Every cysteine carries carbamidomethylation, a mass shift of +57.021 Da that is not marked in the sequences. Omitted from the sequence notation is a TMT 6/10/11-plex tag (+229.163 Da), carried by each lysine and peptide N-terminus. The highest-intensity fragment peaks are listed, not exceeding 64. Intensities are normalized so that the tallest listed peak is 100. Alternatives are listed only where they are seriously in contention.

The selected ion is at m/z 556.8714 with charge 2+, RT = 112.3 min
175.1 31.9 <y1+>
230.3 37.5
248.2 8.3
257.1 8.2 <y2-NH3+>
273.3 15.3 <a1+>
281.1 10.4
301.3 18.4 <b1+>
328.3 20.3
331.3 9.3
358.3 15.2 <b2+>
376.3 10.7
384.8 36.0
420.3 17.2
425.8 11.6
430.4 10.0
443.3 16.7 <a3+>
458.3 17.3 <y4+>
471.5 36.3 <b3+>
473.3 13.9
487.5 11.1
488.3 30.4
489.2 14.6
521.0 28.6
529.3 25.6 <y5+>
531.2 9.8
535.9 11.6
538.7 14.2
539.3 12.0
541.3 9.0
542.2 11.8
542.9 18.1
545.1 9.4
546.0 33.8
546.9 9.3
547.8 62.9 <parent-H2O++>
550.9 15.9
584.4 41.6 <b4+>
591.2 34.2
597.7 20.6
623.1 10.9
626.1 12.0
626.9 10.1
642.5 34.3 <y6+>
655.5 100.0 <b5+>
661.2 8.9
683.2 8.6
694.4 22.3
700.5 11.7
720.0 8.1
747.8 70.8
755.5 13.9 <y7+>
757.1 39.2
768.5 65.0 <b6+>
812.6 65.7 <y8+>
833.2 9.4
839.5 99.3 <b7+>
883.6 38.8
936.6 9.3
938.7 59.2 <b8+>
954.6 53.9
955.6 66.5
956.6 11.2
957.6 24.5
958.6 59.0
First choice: AGLLALAVR - secure
Modified residues: only the fixed ones
Elemental formula: C48[13C]4H94N13[15N]O12
Mass error: +0.2 ppm
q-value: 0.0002
Source protein: Tandem-95 repeat protein (PAPYR_5670, A0ABQ8UGV0)
Location: 319-327
Organism: Paratrimastix pyriformis

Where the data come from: Biological source: Paratrimastix pyriformis. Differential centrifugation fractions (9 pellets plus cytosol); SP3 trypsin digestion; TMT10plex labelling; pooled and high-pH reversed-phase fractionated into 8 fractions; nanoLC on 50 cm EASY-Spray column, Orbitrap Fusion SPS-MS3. Recorded for this sample: material: cells; tmt channels: differential centrifugation subcellular fractions (LOPIT). Proteolysis was carried out with trypsin. Spectra from Orbitrap Fusion, fragmentation method CID. MS2 resolution: low (0.5 m/z tolerance).